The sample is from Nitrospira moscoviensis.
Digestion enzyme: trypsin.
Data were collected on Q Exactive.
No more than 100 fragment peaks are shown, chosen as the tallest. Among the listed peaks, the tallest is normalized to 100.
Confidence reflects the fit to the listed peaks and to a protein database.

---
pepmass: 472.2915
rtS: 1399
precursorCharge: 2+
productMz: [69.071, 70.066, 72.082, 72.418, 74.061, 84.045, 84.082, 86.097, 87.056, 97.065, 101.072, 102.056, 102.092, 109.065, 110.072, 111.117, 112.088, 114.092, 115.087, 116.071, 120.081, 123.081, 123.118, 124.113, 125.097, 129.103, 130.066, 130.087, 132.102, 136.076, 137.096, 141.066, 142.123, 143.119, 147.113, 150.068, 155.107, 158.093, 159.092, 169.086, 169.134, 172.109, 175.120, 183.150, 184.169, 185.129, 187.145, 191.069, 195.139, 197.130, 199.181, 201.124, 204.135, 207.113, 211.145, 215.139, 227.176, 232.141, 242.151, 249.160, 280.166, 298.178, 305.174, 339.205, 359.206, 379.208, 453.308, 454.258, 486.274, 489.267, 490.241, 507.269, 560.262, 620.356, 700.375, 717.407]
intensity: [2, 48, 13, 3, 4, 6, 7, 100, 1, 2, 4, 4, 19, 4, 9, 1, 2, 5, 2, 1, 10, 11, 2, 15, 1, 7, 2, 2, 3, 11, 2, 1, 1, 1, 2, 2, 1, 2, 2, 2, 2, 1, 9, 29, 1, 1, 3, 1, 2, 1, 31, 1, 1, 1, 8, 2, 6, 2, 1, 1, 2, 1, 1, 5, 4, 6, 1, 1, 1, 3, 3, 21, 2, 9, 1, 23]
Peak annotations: 175.120 y1+, 232.141 y2+, 379.208 y3+, 507.269 y4+, 620.356 y5+, 717.407 y6+, 359.206 y6++, 227.176 b2+, 158.093 y1-NH3+, 490.241 y4-NH3+, 700.375 y6-NH3+, 199.181 a2+, 183.150 internal IP-CO, 211.145 internal IP, 242.151 internal IQ, 339.205 internal PIQ, 486.274 internal PIQF, 70.066 P immonium, 84.045 Q-NH3 immonium, 86.097 L/I immonium, 101.072 Q immonium, 112.088 R-NH3 immonium, 120.081 F immonium
Proposed peptide: IIPIQFGR
Match probability: 99%
Modifications: none
Molecular formula: C45H74N12O10
Explained intensity: 65%
From protein: Serine aminopeptidase S33 domain-containing protein (NITMOv2_4550, A0A0K2GJ96)
Residues: 202-209
Observed mass: 942.568 Da